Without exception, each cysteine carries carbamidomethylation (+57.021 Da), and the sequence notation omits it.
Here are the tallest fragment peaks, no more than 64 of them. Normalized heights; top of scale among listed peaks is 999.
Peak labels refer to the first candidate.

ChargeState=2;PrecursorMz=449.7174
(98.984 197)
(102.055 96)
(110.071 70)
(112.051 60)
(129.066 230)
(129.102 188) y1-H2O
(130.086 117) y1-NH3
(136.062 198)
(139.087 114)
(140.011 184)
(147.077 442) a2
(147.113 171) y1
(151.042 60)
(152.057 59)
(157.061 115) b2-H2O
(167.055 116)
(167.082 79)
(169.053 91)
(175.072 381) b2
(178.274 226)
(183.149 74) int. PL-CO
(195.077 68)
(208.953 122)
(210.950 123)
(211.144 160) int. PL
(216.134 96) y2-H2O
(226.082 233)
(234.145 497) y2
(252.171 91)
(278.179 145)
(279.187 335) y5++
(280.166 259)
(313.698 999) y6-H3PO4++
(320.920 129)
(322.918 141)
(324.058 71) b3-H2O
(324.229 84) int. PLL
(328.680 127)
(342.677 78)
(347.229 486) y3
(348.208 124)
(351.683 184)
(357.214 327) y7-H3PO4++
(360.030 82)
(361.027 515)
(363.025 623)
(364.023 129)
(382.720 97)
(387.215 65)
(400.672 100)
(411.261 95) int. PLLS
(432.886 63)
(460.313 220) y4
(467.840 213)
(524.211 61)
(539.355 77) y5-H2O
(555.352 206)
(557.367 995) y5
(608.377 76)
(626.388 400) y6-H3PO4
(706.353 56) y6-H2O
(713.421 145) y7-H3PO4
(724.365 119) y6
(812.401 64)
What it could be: {"SSS[Phospho]PLLSK": "near certain, 99%"}
Molecular formula: C35H64N9O16P
Bond coverage: 6 of 7
Measured neutral mass: 897.420 Da

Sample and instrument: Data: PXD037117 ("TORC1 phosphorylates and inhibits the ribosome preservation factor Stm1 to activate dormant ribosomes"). Species in the dataset: Saccharomyces cerevisiae and Homo sapiens. The sample: extract: phosphopeptides (Fe(III)-IMAC enrichment). Instrument | Orbitrap Fusion Lumos.